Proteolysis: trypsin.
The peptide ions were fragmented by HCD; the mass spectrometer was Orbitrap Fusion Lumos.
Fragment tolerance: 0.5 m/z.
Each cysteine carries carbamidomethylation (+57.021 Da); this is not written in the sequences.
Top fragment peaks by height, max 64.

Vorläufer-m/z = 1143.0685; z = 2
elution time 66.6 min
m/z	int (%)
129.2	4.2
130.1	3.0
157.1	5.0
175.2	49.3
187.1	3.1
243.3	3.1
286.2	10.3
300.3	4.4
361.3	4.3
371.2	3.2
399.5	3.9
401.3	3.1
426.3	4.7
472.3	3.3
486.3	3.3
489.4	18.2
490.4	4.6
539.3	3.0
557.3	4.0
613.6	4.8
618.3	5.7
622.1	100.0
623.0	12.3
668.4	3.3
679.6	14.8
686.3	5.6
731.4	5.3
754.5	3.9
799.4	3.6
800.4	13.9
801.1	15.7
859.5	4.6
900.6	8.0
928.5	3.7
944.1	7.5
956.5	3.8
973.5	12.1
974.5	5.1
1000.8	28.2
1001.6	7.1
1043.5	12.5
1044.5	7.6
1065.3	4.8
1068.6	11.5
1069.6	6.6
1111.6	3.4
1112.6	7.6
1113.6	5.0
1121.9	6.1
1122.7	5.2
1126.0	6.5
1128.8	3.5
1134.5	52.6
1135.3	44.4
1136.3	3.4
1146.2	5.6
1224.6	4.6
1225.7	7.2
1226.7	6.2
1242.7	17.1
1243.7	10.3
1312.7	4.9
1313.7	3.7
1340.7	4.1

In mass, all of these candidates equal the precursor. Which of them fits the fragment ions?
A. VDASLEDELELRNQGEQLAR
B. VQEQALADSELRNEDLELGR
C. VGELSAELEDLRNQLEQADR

VGELSAELEDLRNQLEQADR, labeled C. How many b and y ions does each candidate match? 9 for A, 3 for B and 25 for C.

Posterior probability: 99%
Ions assigned:
mz,ion
129.2,a(2)+
175.2,y(1)+
286.2,b(3)+
361.3,y(3)+
371.2,a(4)+
472.3,y(4)-NH3+
486.3,b(5)+
489.4,y(4)+
490.4,y(4)+ isotope
539.3,b(6)-H2O+
557.3,b(6)+
618.3,y(5)+
622.1,y(10)++
668.4,b(7)-H2O+
679.6,y(11)++
686.3,b(7)+
731.4,y(6)+
799.4,b(8)+
800.4,y(13)++
859.5,y(7)+
900.6,y(15)++ or a(9)+
928.5,b(9)+
944.1,y(16)++
956.5,y(8)-NH3+
973.5,y(8)+
974.5,y(8)+ isotope
1000.8,y(17)++
1043.5,b(10)+
1044.5,b(10)+ isotope
1111.6,y(9)-H2O+
1112.6,y(9)-NH3+
1113.6,y(9)-NH3+ isotope
1134.5,precursor-H2O++
1224.6,y(10)-H2O+
1225.7,y(10)-NH3+
1226.7,y(10)-NH3+ isotope
1242.7,y(10)+
1243.7,y(10)+ isotope
1312.7,b(12)+
1313.7,b(12)+ isotope
1340.7,y(11)-NH3+